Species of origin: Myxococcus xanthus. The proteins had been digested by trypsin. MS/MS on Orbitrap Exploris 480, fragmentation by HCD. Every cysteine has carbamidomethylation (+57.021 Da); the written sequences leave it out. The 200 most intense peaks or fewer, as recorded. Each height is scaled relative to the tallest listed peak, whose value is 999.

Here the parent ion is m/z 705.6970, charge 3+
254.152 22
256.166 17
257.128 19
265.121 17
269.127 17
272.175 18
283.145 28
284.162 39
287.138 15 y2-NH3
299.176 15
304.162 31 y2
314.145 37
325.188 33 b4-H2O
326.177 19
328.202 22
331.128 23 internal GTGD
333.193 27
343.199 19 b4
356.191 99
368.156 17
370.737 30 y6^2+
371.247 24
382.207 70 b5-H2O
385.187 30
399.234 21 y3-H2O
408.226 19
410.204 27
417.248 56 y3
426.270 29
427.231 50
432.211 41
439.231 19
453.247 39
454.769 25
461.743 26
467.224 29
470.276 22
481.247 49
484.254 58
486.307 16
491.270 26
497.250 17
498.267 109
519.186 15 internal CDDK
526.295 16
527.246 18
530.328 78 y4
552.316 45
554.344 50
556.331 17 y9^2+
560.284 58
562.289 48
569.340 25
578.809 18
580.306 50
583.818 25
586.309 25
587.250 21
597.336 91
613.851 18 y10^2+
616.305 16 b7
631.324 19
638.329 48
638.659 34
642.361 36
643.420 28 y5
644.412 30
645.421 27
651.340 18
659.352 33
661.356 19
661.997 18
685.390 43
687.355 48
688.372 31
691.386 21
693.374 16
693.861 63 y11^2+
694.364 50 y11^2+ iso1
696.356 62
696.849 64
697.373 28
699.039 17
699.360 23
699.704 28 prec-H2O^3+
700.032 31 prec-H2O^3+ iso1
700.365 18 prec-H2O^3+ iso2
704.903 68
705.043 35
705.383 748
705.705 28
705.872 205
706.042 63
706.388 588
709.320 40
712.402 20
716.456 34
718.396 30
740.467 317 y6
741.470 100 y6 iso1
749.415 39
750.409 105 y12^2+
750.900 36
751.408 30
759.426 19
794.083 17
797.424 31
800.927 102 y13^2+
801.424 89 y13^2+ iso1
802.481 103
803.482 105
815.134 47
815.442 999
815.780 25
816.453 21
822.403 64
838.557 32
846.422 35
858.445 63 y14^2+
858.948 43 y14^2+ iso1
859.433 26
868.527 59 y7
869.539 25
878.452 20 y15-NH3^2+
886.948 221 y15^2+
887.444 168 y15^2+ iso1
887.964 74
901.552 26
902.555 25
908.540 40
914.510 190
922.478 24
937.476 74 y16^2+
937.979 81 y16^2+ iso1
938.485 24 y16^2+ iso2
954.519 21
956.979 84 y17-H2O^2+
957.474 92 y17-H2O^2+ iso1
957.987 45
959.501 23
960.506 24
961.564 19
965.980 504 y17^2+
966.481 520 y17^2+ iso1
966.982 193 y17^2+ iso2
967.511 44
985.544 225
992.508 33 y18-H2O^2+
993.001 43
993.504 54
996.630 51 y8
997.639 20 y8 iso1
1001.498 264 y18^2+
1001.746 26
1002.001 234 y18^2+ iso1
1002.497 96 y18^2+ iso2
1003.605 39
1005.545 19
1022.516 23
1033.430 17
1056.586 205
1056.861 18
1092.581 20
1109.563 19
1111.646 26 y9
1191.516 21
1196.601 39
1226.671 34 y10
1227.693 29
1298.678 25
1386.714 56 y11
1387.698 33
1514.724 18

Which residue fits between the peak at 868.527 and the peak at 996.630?
Spacing 128.103 -> lysine (K), residue mass 128.095.

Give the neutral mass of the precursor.
2114.069 Da, found by subtracting 1.00728 from the m/z and multiplying the difference by 3.

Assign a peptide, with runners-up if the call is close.
LAGTGDTLCDDKQPIILER
Match confidence: 99%
Probably co-isolated: LGGQAAVPGVAGTWK (2+), giving y2 333.193, b4 356.191, b5 427.231, b6 498.267, b7 597.336, b9 751.408, y8 815.442, y9 914.510, y10 985.544, y11 1056.586